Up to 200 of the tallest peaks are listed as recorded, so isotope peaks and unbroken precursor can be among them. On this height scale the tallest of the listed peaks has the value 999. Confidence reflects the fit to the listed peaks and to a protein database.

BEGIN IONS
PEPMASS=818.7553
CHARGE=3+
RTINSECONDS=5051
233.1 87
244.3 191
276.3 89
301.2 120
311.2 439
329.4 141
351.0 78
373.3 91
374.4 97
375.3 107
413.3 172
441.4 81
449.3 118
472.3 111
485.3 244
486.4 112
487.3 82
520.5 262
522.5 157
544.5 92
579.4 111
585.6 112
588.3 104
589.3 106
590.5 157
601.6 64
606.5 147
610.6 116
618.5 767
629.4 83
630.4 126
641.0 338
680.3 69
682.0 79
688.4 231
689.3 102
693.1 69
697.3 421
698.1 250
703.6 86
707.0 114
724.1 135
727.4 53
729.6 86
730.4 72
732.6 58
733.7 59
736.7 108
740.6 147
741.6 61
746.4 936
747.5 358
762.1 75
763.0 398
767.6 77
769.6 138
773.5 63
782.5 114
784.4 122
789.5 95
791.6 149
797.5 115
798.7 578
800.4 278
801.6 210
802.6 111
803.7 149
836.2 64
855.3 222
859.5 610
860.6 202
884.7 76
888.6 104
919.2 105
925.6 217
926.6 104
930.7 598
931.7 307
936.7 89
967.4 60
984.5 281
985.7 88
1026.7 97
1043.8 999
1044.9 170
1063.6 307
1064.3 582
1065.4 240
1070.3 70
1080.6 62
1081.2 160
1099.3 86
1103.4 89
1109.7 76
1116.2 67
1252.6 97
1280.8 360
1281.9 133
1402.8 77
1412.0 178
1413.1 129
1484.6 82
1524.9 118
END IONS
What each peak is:
* 276.3 = y2
* 375.3 = y3
* 618.5 = y5
* 746.4 = y6
* 859.5 = y7
* 930.7 = y8
* 1043.8 = y9
* 522.5 = y9++
* 610.6 = y16+++
* 1063.6 = y19++
* 329.4 = b3
* 606.5 = b11++
* 1412.0 = b13
* 1524.9 = b14
* 763.0 = b14++
* 855.3 = b16++
* 919.2 = b17++
* 601.6 = y5-NH3
* 729.6 = y6-NH3
* 1026.7 = y9-NH3
* 1280.8 = b12-H2O
* 641.0 = b12-H2O++
* 967.4 = b18-H2O++
* 1081.2 = b20-H2O++
* 798.7 = b15++ or b8
* 747.5 = y6 isotope
* 860.6 = y7 isotope
* 931.7 = y8 isotope
* 1044.9 = y9 isotope
* 1281.9 = b12-H2O isotope
* 1413.1 = b13 isotope
Assignment: [Carbamyl]-ATLPEADGERQSILAIQNEVEK
Estimated probability: 0.45

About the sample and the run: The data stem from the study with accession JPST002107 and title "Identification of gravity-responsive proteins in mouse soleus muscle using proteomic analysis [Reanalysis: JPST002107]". The sample was prepared from Mus musculus. Digestion enzyme: trypsin. Spectra were recorded on LTQ Orbitrap Elite using CID fragmentation. Fragment tolerance: 0.5 m/z.